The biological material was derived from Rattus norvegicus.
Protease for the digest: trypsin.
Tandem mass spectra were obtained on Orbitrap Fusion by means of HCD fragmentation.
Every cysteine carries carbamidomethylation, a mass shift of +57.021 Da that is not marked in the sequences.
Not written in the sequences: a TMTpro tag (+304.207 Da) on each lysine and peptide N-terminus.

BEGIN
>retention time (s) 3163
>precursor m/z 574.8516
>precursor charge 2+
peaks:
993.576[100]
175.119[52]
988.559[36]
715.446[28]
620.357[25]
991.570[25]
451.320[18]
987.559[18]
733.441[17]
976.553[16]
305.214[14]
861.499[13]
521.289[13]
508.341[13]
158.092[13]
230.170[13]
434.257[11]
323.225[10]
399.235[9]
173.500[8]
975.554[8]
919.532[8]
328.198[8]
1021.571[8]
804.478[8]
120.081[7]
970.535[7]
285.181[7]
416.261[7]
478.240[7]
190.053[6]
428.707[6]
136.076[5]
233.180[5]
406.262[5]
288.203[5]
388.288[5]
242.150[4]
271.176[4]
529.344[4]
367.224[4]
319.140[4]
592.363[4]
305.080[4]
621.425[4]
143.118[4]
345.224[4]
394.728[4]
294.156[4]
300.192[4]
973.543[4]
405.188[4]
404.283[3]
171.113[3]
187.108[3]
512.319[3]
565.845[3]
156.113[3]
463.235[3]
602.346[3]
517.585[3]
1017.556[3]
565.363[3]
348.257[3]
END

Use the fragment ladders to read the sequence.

With a charge of 2+, the precursor at m/z 574.8516 amounts to 1147.689 Da as a neutral molecule.

y ladder as read from the C-terminus, with water plus a proton (19.018) as the base:
y1 175.119: +156.101 = R
y2 288.203: +113.084 = L/I
y3 345.224: +57.021 = G
y4 416.261: +71.037 = A
y5 529.344: +113.083 = L/I
y7 715.446: +186.102 = maybe S + V; order not shown
Between the last y ion and the whole peptide (MH+): 433.25 = E with the terminal +304.21

b series, read from the N-terminus, beginning at a proton (1.007):
b1 434.257: +433.250 = E with the terminal +304.21
b2 521.289: +87.032 = S
b3 620.357: +99.068 = V
b4 733.441: +113.084 = L/I
b5 804.478: +71.037 = A
b6 861.499: +57.021 = G
Last b ion to whole peptide (MH+, less water): 269.19 = maybe L/I + R; order not shown

Matched peptide: ESVLAGLR. Calculated mass: 1147.689 Da. The masses do not tell L from I, so that choice is not read from the ladders.

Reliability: 99%
Annotation: 175.119 = y1, 715.446 = y7, 620.357 = b3, 733.441 = b4, 305.214 = tag ion, 861.499 = b6, 521.289 = b2, 158.092 = y1-NH3, 434.257 = b1, 399.235 = y4-NH3, 328.198 = y3-NH3, 804.478 = b5, 416.261 = y4, 406.262 = a1, 288.203 = y2, 242.150 = LAG internal, 271.176 = y2-NH3, 529.344 = y5, 592.363 = a3, 345.224 = y3, 300.192 = SVL internal, 512.319 = y5-NH3, 565.845 = parent-H2O^2, 602.346 = b3-H2O